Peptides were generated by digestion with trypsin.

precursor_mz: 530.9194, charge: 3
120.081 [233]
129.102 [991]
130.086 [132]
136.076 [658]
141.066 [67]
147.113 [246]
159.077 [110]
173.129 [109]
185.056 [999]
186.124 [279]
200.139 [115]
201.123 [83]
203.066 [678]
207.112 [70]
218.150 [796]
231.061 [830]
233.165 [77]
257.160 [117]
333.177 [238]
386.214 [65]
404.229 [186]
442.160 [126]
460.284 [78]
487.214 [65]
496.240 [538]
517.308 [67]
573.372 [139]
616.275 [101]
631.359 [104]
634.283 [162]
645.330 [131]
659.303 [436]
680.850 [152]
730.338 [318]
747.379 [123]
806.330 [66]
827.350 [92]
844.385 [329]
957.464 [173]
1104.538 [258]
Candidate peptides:
#1 DDAGKFLNAYYDAK [99%]
PTMs: none | Precursor error: +0.1 ppm | Matched intensity: 80% | Bonds covered: 11 of 13 | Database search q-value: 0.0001 | Neutral mass: 1589.736 Da | Residues whose order the peaks leave open: G4-K5
Fragment assignments:
147.113,y_1 +K
218.150,y_2 +A
333.177,y_3 +D
496.240,y_4 +Y
659.303,y_5 +Y
730.338,y_6 +A
844.385,y_7 +N
957.464,y_8 +L
1104.538,y_9 +F
645.330,y_11^2 +GK
680.850,y_12^2 +A
231.061,b_2 +DD
487.214,b_5 +AGK
634.283,b_6 +F
129.102,y_1-18
130.086,y_1-17
200.139,y_2-18
201.123,y_2-17
827.350,y_7-17
616.275,b_6-18
203.066,a_2
186.124,int GK
257.160,int AGK
404.229,int AGKF
442.160,int YYD
120.081,immonium F
136.076,immonium Y